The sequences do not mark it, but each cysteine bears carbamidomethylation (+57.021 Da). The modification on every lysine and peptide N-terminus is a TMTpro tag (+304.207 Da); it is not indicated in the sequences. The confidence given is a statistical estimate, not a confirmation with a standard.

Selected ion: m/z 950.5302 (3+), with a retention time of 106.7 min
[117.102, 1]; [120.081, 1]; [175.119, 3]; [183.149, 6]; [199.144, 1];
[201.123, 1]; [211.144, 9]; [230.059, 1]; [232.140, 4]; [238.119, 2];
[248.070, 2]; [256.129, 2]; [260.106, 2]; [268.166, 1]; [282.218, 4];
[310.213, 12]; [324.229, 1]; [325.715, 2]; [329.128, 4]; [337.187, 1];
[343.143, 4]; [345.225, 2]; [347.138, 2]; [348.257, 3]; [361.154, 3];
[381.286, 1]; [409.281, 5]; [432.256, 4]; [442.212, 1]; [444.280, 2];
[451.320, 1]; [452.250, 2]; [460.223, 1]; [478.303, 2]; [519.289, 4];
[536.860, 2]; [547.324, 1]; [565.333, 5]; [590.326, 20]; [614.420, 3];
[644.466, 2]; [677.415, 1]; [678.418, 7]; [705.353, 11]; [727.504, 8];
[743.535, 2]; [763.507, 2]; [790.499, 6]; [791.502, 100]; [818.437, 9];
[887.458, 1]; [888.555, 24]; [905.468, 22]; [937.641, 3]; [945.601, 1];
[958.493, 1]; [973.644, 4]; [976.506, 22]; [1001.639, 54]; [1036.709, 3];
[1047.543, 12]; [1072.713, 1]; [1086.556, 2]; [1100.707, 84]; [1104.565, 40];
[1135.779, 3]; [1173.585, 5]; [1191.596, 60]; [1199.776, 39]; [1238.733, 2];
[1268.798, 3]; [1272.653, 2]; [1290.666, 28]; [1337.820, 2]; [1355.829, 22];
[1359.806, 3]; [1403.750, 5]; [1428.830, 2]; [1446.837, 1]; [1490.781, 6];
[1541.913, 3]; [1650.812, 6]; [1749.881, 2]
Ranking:
#1 M[Oxidation]IILPLVVCSLVSGAASLDASSLGR (0.99)
Mods: oxidation on M1; Formula: C118[13C]7H218N30[15N]2O38S2; Calculated monoisotopic mass: 2848.5727 Da; Mass error: -1.4 ppm; Explained intensity: 91%; Backbone bonds with an ion: 24 of 24; Protein: Amino acid transporter (Slc1a4, A6JQ21); Residues: 85-109; Protein's organism: Rattus norvegicus
Peaks accounted for: 175.12 -> y1, 183.15 -> int. LP-CO, 199.14 -> int. VV, 201.12 -> int. SL, 211.14 -> int. LP, 230.06 -> int. CS-H2O, 232.14 -> y2, 248.07 -> int. CS, 260.11 -> int. VC, 310.21 -> int. PLV, 324.23 -> int. ILP, 329.13 -> int. VCS-H2O, 343.14 -> int. CSL-H2O, 345.23 -> y3, 347.14 -> int. VCS, 361.15 -> int. CSL, 409.28 -> int. PLVV, 432.26 -> y4, 452.25 -> b1, 460.22 -> int. VCSL, 519.29 -> y5, 547.32 -> b2-H2O, 565.33 -> b2, 590.33 -> y6, 614.42 -> b3-CH4SO, 678.42 -> b3, 705.35 -> y7, 727.50 -> b4-CH4SO, 763.51 -> a4, 791.50 -> b4, 818.44 -> y8, 887.46 -> y9-H2O, 888.56 -> b5, 905.47 -> y9, 937.64 -> b6-CH4SO, 958.49 -> y10-H2O, 973.64 -> a6, 976.51 -> y10, 1001.64 -> b6, 1036.71 -> b7-CH4SO, 1047.54 -> y11, 1072.71 -> a7, 1086.56 -> y12-H2O, 1100.71 -> b7, 1104.57 -> y12, 1135.78 -> b8-CH4SO, 1173.59 -> y13-H2O, 1191.60 -> y13, 1199.78 -> b8, 1272.65 -> y14-H2O, 1290.67 -> y14, 1359.81 -> b9, 1403.75 -> y15, 1428.83 -> b10-H2O, 1446.84 -> b10, 1490.78 -> y16, 1541.91 -> b11-H2O, 1650.81 -> y17, 1749.88 -> y18

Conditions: The biological material was derived from Rattus norvegicus. Experimental condition: material: hippocampus; time: aged (70 weeks old at start); tmt mix: ethanol gavage and water gavage rats; fraction: 7. enzyme=trypsin. Analysis was carried out on Q Exactive HF.